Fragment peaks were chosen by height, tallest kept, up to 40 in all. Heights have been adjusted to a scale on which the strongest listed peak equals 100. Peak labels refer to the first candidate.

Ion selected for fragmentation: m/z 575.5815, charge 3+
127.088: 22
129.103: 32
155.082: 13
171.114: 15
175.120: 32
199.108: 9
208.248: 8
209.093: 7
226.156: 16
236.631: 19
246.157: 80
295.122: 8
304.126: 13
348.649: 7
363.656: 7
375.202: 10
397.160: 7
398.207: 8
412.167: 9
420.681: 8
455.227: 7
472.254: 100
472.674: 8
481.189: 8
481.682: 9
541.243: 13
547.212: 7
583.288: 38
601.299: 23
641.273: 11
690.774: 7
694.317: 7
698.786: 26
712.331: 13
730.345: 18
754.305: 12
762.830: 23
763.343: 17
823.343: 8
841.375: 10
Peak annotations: {"175.120": "y(1) +R", "246.157": "y(2) +A", "375.202": "y(3) +E", "472.254": "y(4) +P", "236.631": "y(4)++", "601.299": "y(5) +E", "754.305": "y(6) +E[Cation:Al]", "199.108": "b(2) +TP", "455.227": "y(4)-NH3", "583.288": "y(5)-H2O", "690.774": "y(12)-H2O++", "171.114": "a(2)", "226.156": "int. PK"}
Suggested sequence: TPKDESANQEEPEAR with an aluminium ion in place of three protons (+23.958 Da); the site is not settled (fairly high)
Protein match: Vasodilator-stimulated phosphoprotein (VASP, P50552) | Protein positions: 284-298 | Taxon: Homo sapiens

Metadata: Sample origin: Homo sapiens. Sample conditions: strain: HEK293; material: immunoprecipitated Myc-VASP gel band; genotype: overexpression of Myc-tagged human VASP; treatment: MG-132; dose: 10 µM; time: 1 h; extract: Myc immunoprecipitation. Peptides were generated by digestion with trypsin. Precursors were fragmented using HCD; instrument: Q Exactive HF.